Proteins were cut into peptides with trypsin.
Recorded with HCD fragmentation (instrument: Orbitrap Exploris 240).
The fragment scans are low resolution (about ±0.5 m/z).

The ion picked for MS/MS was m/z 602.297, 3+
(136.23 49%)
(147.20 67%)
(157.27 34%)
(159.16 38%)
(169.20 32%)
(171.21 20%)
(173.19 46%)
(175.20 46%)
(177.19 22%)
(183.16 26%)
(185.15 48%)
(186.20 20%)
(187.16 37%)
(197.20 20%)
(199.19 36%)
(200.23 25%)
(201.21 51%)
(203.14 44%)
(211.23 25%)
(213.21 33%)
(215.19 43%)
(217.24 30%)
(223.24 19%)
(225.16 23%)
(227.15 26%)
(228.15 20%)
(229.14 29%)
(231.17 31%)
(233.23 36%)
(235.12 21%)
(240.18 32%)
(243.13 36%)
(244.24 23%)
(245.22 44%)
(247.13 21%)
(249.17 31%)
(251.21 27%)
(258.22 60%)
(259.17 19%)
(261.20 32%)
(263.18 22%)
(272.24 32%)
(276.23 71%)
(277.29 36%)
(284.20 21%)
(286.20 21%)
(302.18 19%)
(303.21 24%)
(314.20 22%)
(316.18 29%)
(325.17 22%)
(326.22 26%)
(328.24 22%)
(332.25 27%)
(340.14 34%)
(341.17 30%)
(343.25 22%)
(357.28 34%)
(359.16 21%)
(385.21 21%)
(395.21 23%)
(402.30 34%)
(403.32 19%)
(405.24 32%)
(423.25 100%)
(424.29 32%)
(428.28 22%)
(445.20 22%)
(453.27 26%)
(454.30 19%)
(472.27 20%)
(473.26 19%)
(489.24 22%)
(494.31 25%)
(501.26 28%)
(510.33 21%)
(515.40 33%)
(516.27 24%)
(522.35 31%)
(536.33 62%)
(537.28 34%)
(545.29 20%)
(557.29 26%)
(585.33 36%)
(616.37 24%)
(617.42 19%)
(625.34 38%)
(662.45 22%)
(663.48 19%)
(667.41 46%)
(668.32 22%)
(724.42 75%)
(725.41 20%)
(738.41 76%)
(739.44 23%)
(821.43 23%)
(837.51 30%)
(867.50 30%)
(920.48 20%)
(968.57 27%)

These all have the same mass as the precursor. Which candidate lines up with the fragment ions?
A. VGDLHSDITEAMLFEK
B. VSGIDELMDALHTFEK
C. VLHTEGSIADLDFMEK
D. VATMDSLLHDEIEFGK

Answer: A (VGDLHSDITEAMLFEK). Compare the matched b and y ions: 15 for A, 9 for B, 9 for C and 8 for D.

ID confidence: firm
Assigned peaks:
147.20	y1
272.24	b3
276.23	y2
385.21	b4
423.25	y3
424.29	y3 13C
494.31	a5
522.35	b5
536.33	y4
667.41	y5
668.32	y5 13C
724.42	b7
725.41	b7 13C
738.41	y6
739.44	y6 13C
837.51	b8
867.50	y7
920.48	b9-H2O
968.57	y8